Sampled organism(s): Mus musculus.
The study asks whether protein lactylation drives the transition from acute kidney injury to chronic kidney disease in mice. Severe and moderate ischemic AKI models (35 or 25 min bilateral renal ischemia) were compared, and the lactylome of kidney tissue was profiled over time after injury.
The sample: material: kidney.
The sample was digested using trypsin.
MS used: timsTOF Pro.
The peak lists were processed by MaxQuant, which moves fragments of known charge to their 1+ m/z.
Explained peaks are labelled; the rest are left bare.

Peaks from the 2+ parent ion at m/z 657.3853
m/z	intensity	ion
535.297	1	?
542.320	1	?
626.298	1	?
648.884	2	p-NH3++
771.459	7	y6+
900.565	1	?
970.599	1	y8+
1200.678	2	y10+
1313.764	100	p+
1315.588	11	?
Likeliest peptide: LTEAKPVDK[hydroxyisobutyryl]VK
Posterior probability: 0.30
Alternatives: LTEAKPVDKVK[hydroxyisobutyryl] (confidence 0.05)
The site of the modification is ambiguous.
Measured neutral mass: 1312.756 Da